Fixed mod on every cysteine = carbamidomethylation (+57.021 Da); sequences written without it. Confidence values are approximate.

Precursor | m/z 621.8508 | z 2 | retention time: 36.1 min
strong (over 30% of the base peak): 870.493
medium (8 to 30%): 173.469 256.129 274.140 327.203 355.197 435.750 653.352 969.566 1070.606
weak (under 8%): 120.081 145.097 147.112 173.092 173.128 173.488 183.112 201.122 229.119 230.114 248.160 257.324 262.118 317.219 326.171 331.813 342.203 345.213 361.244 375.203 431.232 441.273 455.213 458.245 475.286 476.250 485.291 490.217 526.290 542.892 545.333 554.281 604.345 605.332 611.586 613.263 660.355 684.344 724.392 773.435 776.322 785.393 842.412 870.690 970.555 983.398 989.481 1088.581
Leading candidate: TATVPLDEVVAK (almost certain, 99%)
Mass error: +0.3 ppm
Matched intensity: 67%
Backbone bonds with an ion: 8 of 11
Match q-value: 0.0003
Annotated peaks: a2 at 145.097, y1 at 147.112, b2 at 173.092, y2-NH3 at 201.122, int(LD) at 229.119, b3-H2O at 256.129, b3 at 274.140, y3 at 317.219, int(PLD) at 326.171, b4-H2O at 355.197, y8^2+ at 435.750, int(PLDE) at 455.213, y9^2+ at 485.291, y5 at 545.333, int(PLDEV) at 554.281, int(PLDEVV) at 653.352, y6 at 660.355, y7 at 773.435, y8 at 870.493, y9 at 969.566, y10 at 1070.606

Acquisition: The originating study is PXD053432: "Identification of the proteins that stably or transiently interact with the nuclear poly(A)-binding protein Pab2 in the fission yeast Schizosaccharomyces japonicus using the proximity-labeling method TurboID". Sample species: Schizosaccharomyces japonicus. Recorded for this sample: material: vegetative cells; genotype: Pab2-TurboID fusion; treatment: bait: Pab2-TurboID proximity labeling; extract: streptavidin enrichment of biotinylated proteins. Proteins were subjected to digestion with trypsin. Mass spectrometer Orbitrap Fusion, fragmentation HCD.